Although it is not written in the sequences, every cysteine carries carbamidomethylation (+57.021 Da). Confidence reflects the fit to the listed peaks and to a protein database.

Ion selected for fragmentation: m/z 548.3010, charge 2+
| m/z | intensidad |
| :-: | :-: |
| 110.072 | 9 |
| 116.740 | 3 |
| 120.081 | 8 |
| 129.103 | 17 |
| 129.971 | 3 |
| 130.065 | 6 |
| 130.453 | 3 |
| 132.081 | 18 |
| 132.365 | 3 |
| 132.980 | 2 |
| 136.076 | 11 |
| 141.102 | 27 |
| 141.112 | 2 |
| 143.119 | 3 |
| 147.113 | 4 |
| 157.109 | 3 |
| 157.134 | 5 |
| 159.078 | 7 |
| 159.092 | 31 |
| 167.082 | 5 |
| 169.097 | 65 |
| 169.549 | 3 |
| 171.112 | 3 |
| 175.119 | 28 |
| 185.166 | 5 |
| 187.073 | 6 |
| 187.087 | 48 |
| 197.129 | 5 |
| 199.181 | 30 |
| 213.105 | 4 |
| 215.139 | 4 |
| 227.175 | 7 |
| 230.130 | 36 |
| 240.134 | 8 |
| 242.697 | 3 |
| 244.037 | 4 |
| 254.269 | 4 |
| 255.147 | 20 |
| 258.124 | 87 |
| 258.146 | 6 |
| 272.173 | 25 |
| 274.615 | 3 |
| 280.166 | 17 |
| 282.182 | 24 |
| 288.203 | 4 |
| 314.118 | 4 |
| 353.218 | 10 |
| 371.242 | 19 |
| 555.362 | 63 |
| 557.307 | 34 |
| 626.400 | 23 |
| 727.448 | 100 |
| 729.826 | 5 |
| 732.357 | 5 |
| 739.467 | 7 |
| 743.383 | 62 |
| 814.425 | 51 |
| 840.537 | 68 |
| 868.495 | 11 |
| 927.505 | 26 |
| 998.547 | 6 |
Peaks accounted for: 175.119: y1; 272.173: y2; 371.242: y3; 557.307: y5; 743.383: y6; 814.425: y7; 927.505: y8; 998.547: y9; 169.097: b2; 282.182: b3; 353.218: b4; 157.109: y1-H2O; 255.147: y2-NH3; 141.102: a2; 159.092: imm(W)
Best hit: PAIAWGEVPR, probability 99%
Modified residues: none | Elemental formula: C51H78N14O13 | Theoretical neutral mass: 1094.5873 Da | Mass error: +0.2 ppm | Share of listed intensity explained: 39% | Bonds covered: 8 of 9 | Source protein: Interleukin-27 receptor subunit alpha (IL27RA, Q6UWB1) | Protein positions: 433-442 | Order not shown by the fragments: G6-E7

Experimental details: The biological source of the sample is Homo sapiens. Spectra were acquired by HCD fragmentation.